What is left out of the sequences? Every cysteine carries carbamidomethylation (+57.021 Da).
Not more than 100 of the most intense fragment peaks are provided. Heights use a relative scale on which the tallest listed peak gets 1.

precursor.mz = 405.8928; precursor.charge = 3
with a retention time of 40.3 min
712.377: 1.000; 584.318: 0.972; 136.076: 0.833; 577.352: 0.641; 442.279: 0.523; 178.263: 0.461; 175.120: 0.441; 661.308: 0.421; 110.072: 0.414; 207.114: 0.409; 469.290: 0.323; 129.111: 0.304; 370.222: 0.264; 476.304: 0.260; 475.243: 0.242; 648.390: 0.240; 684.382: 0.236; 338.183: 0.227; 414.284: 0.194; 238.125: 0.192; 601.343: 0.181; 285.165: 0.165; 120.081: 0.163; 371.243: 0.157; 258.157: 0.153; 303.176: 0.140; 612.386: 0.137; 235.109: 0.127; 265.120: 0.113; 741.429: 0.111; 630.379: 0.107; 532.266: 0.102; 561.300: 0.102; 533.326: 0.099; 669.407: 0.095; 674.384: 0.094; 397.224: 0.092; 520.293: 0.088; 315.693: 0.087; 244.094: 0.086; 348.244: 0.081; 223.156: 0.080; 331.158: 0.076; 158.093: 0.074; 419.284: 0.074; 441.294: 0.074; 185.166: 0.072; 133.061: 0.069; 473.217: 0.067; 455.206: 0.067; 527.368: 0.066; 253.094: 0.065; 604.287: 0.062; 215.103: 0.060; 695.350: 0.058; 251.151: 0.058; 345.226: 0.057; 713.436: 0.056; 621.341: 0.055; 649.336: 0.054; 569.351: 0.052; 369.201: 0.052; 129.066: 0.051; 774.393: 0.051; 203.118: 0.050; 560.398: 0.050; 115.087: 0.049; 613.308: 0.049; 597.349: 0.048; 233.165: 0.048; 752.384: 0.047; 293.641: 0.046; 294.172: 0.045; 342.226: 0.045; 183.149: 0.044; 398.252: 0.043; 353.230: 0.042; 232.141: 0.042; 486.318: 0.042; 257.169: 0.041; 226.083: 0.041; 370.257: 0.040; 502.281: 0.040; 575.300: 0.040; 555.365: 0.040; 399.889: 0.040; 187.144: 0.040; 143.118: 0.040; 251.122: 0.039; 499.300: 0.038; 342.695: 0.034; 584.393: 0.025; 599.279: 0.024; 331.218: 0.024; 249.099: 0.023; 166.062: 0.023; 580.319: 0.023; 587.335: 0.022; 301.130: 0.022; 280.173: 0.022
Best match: RLTALGEHYR (confidence 99%)
Modified residues: none
Formula: C53H86N18O15
Mass error: +3.8 ppm
Explained intensity: 32%
Bond coverage: 7 of 9
Protein: Peptidase protein (Caspase-1 like protein) (RHE_PA00011, Q2K2A2)
Protein positions: 311-320
Neutral mass: 1214.657 Da
Specificity: one end was not made by the enzyme
Matched peaks: {"175.120": "y1", "338.183": "y2", "475.243": "y3", "238.125": "y3^2", "604.287": "y4", "661.308": "y5", "331.158": "y5^2", "774.393": "y6", "371.243": "b3", "442.279": "b4", "555.365": "b5", "612.386": "b6", "741.429": "b7", "158.093": "y1-NH3", "293.641": "y4-H2O^2", "353.230": "b3-H2O", "414.284": "a4", "527.368": "a5", "584.393": "a6", "713.436": "a7", "399.889": "parent-H2O^3", "110.072": "imm H", "136.076": "imm Y"}

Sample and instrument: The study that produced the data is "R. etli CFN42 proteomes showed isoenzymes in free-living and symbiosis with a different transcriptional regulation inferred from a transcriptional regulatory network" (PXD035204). This sample is of Rhizobium etli CFN 42 origin. Conditions of this sample: strain: CFN42; material: bacteroids from root nodules; setting: symbiosis with Phaseolus vulgaris; time: 18 days post-inoculation. The peptides result from digestion with trypsin. Spectra were recorded on LTQ using HCD fragmentation.